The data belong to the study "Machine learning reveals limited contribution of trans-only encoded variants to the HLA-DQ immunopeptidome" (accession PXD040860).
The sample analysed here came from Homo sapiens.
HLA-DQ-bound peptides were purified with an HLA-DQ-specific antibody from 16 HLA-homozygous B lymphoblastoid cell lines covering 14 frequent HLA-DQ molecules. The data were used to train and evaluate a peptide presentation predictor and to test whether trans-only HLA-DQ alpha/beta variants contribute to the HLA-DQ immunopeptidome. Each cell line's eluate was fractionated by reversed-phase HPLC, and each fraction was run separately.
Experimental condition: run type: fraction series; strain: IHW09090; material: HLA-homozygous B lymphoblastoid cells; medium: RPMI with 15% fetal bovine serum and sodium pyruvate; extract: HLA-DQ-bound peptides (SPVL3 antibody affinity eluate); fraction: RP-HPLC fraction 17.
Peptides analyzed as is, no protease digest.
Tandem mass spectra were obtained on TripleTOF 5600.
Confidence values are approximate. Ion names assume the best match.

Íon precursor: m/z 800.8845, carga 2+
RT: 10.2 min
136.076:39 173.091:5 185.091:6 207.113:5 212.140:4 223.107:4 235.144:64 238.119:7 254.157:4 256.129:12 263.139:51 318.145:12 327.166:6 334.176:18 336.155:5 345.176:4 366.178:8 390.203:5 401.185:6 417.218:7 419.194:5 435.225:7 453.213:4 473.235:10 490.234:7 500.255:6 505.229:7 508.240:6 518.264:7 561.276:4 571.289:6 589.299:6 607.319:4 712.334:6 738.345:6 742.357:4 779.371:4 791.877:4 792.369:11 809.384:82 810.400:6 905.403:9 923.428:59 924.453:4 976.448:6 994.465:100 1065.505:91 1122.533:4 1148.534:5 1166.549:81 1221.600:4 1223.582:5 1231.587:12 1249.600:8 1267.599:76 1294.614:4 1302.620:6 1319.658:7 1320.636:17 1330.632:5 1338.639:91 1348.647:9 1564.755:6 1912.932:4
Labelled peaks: 136.076 [immonium Y], 235.144 [a2], 263.139 [b2], 318.145 [int YAT-H2O], 334.176 [b3], 336.155 [int YAT], 345.176 [int ATTA], 417.218 [b4-H2O], 435.225 [b4], 453.213 [y8-H2O++], 518.264 [b5-H2O], 589.299 [b6-H2O], 607.319 [b6], 712.334 [y6], 742.357 [y14-H2O++], 791.877 [p-H2O++], 792.369 [p-NH3++], 809.384 [y7], 905.403 [y8-H2O], 923.428 [y8], 976.448 [y9-H2O], 994.465 [y9], 1065.505 [y10], 1148.534 [y11-H2O], 1166.549 [y11], 1249.600 [y12-H2O], 1267.599 [y12], 1320.636 [y13-H2O], 1330.632 [b13-H2O], 1338.639 [y13], 1348.647 [b13]
Suggested sequence: VYATTAANPRESSYA (prob. 99%)
Mods: none
Elemental formula: C69H105N19O25
Theoretical neutral mass: 1599.7529 Da
Share of listed intensity explained: 82%
Bond coverage: 9 of 14
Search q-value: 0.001
Source protein: Legumain (LGMN, Q99538)
Position in protein: 204-218
Precursor neutral mass: 1599.754 Da